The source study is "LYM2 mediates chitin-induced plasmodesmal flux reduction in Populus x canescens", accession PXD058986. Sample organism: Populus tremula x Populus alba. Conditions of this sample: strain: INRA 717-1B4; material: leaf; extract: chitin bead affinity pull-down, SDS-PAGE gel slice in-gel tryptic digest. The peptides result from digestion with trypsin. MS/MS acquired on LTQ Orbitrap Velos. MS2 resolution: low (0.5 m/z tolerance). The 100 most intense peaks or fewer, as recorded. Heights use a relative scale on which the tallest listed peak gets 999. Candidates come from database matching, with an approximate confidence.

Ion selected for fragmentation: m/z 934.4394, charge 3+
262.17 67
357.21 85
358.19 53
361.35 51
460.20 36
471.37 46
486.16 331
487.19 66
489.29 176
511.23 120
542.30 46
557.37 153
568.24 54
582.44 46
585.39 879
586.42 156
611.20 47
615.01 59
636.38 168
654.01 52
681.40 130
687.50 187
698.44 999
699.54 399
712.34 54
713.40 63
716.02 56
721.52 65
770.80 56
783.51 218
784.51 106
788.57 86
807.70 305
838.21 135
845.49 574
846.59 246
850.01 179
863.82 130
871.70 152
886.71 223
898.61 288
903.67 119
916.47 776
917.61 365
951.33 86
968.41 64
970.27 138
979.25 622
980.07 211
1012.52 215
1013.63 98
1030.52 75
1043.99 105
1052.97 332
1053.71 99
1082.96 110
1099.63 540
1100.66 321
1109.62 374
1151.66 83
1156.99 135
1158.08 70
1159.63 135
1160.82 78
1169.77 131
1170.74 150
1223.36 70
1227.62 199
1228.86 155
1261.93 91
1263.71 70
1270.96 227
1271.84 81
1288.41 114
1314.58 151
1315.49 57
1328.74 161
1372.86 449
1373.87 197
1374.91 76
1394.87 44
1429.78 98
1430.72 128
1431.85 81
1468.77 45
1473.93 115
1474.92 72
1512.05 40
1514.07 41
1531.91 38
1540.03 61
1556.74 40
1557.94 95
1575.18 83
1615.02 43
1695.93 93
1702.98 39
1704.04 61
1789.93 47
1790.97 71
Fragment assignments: 262.17 y2 +SR, 361.35 y3 +V, 489.29 y4 +Q, 636.38 y5 +M[+15.9949], 783.51 y6 +F, 898.61 y7 +D, 1012.52 y8 +N, 1099.63 y9 +S, 1170.74 y10 +A, 1227.62 y11 +G, 1328.74 y12 +T, 1429.78 y13 +T, 979.25 y18++, 1052.97 y19++ +F, 1223.36 y22++ +EVI, 357.21 b3 +[+57.0215]-VAE, 486.16 b4 +E, 585.39 b5 +V, 698.44 b6 +I, 845.49 b7 +F, 1030.52 b9 +GQ, 1159.63 b10 +E, 1372.86 b12 +NV, 1473.93 b13 +T, 1702.98 b16 +TGA, 1789.93 b17 +S, 1156.99 b21++, 1270.96 b23++ +QV, 471.37 y4-H2O, 807.70 b15-H2O++, 1261.93 b23-H2O++, 557.37 a5, 886.71 y16++ or b17-H2O++, 487.19 b4 isotope, 586.42 b5 isotope, 699.54 b6 isotope, 784.51 y6 isotope, 846.59 b7 isotope, 1013.63 y8 isotope, 1100.66 y9 isotope, 1160.82 b10 isotope, 1373.87 b12 isotope, 1474.92 b13 isotope
Peptide candidates:
* [+57.0215]-VAEEVIFGQENVTTGASNDFM[+15.9949]QVSR [moderate, 70%]